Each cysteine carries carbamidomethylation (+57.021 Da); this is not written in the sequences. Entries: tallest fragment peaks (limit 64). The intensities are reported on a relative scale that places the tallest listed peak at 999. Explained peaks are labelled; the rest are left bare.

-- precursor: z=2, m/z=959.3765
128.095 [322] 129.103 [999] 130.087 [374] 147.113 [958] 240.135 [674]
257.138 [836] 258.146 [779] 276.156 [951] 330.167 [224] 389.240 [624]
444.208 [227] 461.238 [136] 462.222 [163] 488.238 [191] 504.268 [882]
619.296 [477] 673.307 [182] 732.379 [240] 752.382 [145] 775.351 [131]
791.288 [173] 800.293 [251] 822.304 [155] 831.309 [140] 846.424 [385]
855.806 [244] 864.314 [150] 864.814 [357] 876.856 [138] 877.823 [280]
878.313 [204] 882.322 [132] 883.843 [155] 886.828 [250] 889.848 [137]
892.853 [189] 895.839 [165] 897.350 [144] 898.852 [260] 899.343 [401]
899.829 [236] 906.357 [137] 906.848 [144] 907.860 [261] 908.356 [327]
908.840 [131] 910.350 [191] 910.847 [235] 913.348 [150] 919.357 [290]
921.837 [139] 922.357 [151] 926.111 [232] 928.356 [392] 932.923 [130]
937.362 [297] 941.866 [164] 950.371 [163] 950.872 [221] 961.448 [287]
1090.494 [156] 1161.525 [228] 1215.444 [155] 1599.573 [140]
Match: not identified
Neutral mass: 1916.738 Da

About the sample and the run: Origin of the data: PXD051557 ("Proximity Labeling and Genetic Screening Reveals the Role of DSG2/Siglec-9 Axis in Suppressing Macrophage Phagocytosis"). The sample was prepared from Homo sapiens. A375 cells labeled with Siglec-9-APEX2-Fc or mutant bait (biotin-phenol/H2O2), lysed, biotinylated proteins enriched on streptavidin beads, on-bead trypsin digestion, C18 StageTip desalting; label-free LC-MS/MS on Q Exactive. The sample: strain: A375 melanoma cell line; material: cells; extract: streptavidin enrichment of biotinylated proteins. Proteolysis: trypsin. Acquisition details: instrument Q Exactive, fragmentation HCD.